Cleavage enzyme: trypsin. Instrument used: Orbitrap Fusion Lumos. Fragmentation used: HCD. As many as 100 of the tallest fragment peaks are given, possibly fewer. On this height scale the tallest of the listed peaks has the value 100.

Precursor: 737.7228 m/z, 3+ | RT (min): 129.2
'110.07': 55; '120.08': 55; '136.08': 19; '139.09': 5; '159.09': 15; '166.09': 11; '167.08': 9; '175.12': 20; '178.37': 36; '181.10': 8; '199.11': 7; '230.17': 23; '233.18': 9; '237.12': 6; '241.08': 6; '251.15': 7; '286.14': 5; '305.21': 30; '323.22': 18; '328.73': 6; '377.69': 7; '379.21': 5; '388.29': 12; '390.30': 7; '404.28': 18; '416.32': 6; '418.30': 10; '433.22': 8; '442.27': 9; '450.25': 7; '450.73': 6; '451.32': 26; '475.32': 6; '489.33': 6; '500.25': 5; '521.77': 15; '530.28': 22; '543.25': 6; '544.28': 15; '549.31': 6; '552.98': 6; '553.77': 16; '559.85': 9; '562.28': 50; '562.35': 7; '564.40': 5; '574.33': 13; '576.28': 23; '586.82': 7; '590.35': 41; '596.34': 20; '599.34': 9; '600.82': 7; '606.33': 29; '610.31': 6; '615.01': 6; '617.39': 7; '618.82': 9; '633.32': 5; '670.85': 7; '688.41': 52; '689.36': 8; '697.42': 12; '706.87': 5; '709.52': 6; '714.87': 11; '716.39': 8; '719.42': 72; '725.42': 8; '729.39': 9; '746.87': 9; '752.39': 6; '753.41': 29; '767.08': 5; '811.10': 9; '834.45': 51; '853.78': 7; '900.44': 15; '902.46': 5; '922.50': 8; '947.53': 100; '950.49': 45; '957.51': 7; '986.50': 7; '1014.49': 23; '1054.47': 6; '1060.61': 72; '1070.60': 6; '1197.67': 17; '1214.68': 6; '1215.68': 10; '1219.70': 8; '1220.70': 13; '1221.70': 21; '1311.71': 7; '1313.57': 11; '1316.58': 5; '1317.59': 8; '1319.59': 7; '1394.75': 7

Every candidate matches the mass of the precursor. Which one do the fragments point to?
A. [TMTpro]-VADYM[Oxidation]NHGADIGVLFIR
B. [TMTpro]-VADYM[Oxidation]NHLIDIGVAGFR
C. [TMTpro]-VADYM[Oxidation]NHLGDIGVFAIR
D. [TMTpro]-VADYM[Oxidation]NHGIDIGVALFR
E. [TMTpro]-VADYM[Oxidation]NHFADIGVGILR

Answer: B ([TMTpro]-VADYM[Oxidation]NHLIDIGVAGFR). Counting the matched b and y ions gives 12 for A, 21 for B, 13 for C, 12 for D and 12 for E.

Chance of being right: 0.99
Fragment assignments:
110.07,immonium H
120.08,immonium F
136.08,immonium Y
175.12,y1
251.15,HL internal
286.14,DIG internal
305.21,tag ion
379.21,y3
404.28,b1
433.22,y4-17
450.25,y4
475.32,b2
549.31,y5
562.35,a3
576.28,b7^2+
590.35,b3
599.34,y11^2+
606.33,y6
689.36,b9^2+
716.39,p-64^3+
719.42,y7
725.42,a4
746.87,b10^2+
753.41,b4
834.45,y8
900.44,b5
947.53,y9
950.49,b6-64
986.50,a6
1014.49,b6
1060.61,y10
1197.67,y11
1311.71,y12
1394.75,y13-64